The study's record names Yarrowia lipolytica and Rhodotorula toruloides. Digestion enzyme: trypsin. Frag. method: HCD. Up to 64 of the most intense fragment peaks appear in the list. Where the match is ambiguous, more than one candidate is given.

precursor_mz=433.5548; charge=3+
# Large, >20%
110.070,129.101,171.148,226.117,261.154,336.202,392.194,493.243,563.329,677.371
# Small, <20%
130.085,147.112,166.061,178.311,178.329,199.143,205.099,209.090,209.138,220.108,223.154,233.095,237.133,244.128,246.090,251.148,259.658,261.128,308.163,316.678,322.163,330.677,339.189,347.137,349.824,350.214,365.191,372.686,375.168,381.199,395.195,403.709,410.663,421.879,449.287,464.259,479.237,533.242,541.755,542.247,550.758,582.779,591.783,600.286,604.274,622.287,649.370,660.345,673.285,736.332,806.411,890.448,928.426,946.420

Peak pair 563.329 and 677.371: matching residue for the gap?
Gap of 114.042 observed, consistent with residue mass 114.043 for asparagine (N).

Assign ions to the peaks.
147.112 = y1 +K, 261.154 = y2 +N, 392.194 = y3 +M, 493.243 = y4 +T, 622.287 = y5 +E, 736.332 = y6 +N, 550.758 = y9++ +HLN, 600.286 = y10++ +V, 199.143 = b2 +VV, 336.202 = b3 +H, 449.287 = b4 +L, 563.329 = b5 +N, 677.371 = b6 +N, 339.189 = b6++, 806.411 = b7 +E, 403.709 = b7++, 129.101 = y1-H2O, 130.085 = y1-NH3, 244.128 = y2-NH3, 375.168 = y3-NH3, 604.274 = y5-H2O, 946.420 = y8-NH3, 541.755 = y9-H2O++, 542.247 = y9-NH3++, 591.783 = y10-NH3++, 660.345 = b6-NH3, 330.677 = b6-NH3++, 395.195 = b7-NH3++, 171.148 = a2, 205.099 = internal TM-CO, 209.138 = internal VH-CO, 223.154 = internal HL-CO, 233.095 = internal TM, 237.133 = internal VH, 246.090 = internal MN, 251.148 = internal HL, 347.137 = internal TMN, 365.191 = internal HLN, 464.259 = internal VHLN, 479.237 = internal HLNN, 110.070 = imm. H

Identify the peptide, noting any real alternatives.
#1 VVHLNNETMNK (0.99)

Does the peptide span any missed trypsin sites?
No.

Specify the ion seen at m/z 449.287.
At m/z 449.287: b4, corresponding to the first 4 residues (VVHL), charge 1+.

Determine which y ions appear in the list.
y1, y2, y3, y4, y5, y6, y9 and y10.

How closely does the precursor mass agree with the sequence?
The calculated value is m/z 433.5556, and the resulting error is -1.8 ppm.